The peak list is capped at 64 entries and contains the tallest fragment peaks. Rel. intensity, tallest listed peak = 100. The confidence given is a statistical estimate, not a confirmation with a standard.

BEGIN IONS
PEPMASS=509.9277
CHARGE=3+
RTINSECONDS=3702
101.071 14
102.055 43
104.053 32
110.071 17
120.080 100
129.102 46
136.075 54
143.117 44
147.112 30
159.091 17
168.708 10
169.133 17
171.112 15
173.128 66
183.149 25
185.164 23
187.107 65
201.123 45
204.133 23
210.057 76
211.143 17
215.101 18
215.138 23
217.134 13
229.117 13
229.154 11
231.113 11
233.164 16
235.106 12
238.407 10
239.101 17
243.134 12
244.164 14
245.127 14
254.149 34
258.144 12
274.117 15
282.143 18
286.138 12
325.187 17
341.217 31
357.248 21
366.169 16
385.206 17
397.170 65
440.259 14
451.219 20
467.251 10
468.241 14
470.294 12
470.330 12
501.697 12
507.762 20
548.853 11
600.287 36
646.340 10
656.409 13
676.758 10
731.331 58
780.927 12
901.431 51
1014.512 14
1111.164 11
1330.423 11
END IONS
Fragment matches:
y1 +K: 147.112
y2 +G: 204.133
y4 +HV: 440.259
y5 +C(cam): 600.287
y6 +M: 731.331
y6 2+: 366.169
y8 +GI: 901.431
y8 2+: 451.219
y9 +L: 1014.512
y9 2+: 507.762
y1-H2O: 129.102
y2-NH3: 187.107
b3-H2O: 282.143
b4-H2O: 397.170
a1: 102.055
internal-GID: 286.138
internal-GIDV: 385.206
imm(M): 104.053
imm(H): 110.071
Peptide candidates:
1. EGIDVLGIMC(cam)HVGK, confident
Elemental formula: C65H110N18O20S2 | Explained intensity: 38% | Bonds covered: 7 of 13 | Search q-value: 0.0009 | Source protein: Dehydrogenase/reductase SDR family member 4-like (LOC116300110, A0A6P8I9N7) | Location: 78-91 | Measured neutral mass: 1526.761 Da

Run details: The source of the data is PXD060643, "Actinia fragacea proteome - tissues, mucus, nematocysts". Material from Actinia fragacea was analysed. Sample details: extract: SDT buffer protein extract, trypsin digest. Digestion enzyme: trypsin. Source instrument: Q Exactive HF.